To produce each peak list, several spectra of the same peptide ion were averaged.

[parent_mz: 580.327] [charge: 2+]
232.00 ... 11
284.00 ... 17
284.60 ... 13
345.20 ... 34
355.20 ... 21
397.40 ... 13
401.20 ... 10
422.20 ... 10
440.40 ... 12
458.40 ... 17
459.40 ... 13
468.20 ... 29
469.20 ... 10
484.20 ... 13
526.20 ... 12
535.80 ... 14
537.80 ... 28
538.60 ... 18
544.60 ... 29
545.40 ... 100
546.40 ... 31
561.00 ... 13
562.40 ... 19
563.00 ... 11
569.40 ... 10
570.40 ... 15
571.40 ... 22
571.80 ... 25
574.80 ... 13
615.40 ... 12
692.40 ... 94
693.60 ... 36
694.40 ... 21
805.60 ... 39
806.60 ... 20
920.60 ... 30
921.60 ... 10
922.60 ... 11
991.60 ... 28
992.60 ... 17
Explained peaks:
- 345.20: y3
- 458.40: y4
- 545.40: y5
- 692.40: y6
- 805.60: y7
- 920.60: y8
- 991.60: y9
- 355.20: b4
- 468.20: b5
- 615.40: b6
- 571.40: parent-H2O^2+
- 469.20: b5 M+1
- 546.40: y5 M+1
- 693.60: y6 M+1
- 806.60: y7 M+1
- 921.60: y8 M+1
- 992.60: y9 M+1
Assignment: APADLFSIIGR - very strong
Mods: none
Elemental formula: C53H86N14O15
Calculated monoisotopic mass: 1158.6397 Da

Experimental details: The sample was sourced from Danio rerio. Fragmentation technique: CID. Fragments were measured at unit resolution, so match them within 0.5 m/z.